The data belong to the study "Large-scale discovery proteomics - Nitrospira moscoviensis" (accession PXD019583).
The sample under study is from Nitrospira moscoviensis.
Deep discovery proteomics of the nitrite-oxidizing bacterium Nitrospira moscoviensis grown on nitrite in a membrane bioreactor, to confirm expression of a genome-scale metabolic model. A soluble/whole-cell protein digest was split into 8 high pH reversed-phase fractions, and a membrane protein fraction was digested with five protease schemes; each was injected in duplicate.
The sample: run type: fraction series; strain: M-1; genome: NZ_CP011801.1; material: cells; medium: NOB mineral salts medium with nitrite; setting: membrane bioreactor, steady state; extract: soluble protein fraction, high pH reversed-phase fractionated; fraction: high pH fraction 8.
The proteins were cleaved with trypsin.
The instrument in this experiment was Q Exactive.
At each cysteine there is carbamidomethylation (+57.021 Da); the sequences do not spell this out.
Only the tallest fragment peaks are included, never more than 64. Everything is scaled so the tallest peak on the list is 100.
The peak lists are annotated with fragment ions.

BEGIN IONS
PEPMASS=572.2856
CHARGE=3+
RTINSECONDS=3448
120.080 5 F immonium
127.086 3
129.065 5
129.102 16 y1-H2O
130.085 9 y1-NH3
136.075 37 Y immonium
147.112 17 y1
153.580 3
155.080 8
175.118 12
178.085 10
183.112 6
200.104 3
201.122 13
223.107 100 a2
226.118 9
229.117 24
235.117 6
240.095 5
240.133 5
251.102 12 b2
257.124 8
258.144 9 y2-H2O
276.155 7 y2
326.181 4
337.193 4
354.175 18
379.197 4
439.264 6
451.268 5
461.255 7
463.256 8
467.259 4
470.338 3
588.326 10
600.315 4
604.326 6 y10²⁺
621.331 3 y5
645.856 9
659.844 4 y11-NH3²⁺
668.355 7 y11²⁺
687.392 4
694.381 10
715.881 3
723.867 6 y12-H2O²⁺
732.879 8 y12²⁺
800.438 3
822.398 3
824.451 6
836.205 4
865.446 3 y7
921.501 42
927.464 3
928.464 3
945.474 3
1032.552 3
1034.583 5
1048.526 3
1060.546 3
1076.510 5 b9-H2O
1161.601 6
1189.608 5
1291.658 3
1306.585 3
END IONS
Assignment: SYEQSVRPFTMLEK, 0.99
Formula: C76H119N19O24S
Monoisotopic mass: 1713.8396 Da
Explained intensity: 44%
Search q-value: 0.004
Measured neutral mass: 1713.835 Da
Order taken from the database: S1-Y2, S5-R7, P8-F9, T10-L12